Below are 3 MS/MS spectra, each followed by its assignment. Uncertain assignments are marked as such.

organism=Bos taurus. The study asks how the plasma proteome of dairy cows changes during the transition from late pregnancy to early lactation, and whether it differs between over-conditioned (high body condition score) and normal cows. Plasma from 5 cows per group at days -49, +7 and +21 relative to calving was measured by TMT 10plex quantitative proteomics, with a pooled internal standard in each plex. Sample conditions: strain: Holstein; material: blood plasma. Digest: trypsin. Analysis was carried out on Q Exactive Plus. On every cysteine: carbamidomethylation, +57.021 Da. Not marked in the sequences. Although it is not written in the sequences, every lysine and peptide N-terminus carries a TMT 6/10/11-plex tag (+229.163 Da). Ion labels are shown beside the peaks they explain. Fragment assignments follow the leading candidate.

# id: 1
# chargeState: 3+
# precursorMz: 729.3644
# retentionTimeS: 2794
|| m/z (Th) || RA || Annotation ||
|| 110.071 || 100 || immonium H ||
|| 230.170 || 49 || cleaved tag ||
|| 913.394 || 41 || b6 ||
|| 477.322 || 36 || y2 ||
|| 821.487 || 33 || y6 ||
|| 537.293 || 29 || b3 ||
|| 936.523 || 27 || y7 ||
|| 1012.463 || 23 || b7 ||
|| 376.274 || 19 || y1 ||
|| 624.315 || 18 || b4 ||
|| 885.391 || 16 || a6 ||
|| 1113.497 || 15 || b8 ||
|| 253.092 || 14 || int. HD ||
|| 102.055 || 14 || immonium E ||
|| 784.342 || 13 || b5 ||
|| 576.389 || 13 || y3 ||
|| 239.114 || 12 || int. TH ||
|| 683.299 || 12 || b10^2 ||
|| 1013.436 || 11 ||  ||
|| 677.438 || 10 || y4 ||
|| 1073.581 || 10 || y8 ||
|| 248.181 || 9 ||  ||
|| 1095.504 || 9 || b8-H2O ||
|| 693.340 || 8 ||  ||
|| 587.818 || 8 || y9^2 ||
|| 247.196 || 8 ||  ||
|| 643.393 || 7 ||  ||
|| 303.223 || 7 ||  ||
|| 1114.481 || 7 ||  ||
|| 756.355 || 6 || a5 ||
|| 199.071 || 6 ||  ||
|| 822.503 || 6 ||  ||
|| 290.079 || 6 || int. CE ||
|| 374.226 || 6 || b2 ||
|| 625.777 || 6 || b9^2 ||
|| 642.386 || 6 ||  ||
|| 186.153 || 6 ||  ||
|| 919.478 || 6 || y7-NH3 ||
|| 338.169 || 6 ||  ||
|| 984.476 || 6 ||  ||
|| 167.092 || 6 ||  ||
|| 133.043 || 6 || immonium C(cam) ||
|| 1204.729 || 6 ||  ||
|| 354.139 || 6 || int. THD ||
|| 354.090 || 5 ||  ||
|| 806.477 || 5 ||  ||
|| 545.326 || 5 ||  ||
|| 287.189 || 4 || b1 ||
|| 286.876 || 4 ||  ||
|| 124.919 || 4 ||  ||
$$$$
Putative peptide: GSYSCEVTHDGSTVTK
Match confidence: leaning, 75%
Alternative assignments: something unlisted - doubtful, 25%

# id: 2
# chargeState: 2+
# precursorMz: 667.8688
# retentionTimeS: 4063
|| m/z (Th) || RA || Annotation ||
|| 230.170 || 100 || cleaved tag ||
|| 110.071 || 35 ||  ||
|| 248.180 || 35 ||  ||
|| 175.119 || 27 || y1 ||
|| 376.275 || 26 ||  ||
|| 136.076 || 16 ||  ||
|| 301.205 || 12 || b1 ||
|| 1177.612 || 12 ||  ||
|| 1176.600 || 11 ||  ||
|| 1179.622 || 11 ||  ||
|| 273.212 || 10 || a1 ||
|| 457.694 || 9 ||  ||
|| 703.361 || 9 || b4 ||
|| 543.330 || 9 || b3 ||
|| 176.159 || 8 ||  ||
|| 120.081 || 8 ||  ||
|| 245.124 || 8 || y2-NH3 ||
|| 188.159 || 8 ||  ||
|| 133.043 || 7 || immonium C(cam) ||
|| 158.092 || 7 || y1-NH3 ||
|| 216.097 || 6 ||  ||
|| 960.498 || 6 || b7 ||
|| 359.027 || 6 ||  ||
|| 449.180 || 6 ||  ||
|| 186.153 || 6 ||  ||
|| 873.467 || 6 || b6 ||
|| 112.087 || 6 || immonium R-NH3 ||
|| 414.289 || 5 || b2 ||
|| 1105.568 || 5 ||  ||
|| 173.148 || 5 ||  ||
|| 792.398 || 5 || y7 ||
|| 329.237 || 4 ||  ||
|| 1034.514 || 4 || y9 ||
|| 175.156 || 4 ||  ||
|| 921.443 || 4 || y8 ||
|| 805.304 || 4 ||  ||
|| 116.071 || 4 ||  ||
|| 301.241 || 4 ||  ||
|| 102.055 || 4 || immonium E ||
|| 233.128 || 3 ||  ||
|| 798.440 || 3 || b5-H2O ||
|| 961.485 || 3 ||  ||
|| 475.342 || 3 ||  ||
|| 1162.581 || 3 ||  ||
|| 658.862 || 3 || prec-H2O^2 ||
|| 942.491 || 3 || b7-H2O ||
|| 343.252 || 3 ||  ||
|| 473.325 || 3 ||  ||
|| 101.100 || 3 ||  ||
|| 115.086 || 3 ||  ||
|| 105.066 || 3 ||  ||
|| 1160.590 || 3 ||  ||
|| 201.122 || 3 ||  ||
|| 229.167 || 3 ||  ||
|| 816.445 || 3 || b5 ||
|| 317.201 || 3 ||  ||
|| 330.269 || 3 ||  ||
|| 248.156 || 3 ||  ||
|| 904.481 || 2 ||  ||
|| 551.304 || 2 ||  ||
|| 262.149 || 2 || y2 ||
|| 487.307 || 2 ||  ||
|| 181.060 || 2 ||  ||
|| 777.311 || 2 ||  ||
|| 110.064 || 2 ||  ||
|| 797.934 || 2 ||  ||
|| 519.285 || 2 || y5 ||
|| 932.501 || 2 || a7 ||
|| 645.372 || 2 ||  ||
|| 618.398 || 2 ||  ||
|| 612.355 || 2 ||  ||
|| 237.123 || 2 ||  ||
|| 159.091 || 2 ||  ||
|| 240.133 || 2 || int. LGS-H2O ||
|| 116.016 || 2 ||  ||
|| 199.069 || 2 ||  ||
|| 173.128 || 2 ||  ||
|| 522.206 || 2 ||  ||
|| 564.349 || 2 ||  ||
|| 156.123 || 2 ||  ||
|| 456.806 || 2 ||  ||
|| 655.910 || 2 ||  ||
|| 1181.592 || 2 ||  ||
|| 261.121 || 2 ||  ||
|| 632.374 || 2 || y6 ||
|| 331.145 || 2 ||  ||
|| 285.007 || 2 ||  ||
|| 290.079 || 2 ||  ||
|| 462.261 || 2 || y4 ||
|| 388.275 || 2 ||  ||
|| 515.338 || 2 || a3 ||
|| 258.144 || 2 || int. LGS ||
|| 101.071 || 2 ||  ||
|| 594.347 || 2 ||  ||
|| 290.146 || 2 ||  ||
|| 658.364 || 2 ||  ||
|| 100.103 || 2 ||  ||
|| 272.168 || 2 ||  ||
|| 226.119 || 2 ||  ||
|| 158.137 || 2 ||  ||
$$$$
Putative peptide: ALECLGSISR
Match confidence: leaning, 75%
Alternative assignments: something unlisted - doubtful, 25%

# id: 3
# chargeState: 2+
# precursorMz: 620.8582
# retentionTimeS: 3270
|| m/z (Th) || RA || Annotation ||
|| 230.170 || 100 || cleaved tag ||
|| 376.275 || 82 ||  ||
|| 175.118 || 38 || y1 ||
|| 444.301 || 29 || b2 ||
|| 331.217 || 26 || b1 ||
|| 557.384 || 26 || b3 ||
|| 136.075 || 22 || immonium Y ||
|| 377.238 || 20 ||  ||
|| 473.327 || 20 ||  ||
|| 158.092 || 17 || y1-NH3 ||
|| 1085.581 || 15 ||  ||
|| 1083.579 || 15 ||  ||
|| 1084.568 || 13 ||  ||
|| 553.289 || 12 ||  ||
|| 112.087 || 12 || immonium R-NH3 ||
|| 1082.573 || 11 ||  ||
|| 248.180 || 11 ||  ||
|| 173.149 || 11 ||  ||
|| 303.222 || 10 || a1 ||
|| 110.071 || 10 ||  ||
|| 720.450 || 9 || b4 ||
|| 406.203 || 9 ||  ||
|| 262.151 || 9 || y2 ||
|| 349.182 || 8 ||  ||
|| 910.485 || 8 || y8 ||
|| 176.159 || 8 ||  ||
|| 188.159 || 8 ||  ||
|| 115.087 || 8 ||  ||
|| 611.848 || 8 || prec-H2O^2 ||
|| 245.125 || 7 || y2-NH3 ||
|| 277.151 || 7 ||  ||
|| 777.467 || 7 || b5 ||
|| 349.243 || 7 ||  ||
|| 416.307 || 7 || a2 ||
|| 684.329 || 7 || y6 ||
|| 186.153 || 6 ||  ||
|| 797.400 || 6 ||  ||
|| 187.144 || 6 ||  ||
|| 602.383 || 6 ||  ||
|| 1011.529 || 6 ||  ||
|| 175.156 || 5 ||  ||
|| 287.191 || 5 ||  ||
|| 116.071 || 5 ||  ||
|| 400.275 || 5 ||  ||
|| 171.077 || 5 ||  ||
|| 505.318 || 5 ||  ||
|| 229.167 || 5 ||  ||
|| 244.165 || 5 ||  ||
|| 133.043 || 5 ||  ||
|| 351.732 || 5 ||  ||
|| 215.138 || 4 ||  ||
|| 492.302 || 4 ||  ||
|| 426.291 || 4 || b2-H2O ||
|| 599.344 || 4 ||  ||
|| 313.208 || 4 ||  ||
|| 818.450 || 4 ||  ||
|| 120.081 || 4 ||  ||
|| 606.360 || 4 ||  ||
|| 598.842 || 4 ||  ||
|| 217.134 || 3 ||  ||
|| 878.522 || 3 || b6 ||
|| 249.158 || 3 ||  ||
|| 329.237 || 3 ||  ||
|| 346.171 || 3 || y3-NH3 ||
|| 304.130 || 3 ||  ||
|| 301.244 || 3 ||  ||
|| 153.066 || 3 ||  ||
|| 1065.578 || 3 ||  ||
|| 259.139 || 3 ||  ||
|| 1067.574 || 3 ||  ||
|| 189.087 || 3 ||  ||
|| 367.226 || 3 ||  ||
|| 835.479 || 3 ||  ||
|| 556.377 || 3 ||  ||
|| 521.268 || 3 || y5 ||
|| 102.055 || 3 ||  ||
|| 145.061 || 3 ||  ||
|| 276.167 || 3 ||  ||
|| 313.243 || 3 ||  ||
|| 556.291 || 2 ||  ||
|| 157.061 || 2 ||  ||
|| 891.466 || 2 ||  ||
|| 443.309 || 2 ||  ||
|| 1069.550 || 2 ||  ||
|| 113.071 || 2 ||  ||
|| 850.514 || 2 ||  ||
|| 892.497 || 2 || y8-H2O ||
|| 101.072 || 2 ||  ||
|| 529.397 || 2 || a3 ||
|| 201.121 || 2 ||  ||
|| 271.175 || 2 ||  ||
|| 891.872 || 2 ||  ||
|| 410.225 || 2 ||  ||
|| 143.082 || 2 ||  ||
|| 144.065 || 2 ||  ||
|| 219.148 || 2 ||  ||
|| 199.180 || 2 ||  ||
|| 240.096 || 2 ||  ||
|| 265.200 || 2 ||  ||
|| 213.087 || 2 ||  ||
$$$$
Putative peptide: TLIYGTTSR
Match confidence: leaning, 75%
Alternative assignments: something unlisted - doubtful, 25%